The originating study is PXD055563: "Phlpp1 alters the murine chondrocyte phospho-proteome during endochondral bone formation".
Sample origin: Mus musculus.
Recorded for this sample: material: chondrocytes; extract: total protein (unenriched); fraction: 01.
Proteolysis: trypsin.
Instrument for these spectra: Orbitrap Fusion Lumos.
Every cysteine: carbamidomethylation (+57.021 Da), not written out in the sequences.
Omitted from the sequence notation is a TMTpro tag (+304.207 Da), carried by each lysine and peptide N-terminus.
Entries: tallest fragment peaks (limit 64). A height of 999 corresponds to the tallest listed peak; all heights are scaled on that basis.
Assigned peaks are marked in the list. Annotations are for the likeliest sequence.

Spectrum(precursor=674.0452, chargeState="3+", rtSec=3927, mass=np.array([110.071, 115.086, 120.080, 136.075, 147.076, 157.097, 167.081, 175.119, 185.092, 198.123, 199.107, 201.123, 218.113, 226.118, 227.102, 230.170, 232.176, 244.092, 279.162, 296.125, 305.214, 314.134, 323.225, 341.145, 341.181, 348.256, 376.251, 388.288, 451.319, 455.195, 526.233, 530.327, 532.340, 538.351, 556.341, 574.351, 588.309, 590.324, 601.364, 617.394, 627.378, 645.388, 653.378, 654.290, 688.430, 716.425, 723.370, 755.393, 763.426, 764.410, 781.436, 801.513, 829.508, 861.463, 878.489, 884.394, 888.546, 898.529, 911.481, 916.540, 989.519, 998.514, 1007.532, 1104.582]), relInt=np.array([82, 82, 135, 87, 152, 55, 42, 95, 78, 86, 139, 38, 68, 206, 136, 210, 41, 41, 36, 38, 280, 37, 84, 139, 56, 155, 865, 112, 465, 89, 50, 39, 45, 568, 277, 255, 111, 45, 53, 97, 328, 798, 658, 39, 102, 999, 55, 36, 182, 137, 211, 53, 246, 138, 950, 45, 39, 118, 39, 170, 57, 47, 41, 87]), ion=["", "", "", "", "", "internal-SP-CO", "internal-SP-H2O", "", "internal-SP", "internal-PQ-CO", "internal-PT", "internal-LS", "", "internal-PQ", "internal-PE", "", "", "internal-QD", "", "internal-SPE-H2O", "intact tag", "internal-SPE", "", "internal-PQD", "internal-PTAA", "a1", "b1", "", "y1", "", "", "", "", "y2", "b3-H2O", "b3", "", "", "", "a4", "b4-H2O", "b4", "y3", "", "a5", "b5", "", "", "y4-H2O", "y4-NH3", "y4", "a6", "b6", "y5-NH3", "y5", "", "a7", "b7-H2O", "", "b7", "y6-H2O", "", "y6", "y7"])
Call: APTAALSPEPQDSK (confidence 99%)
Error: +0.2 ppm | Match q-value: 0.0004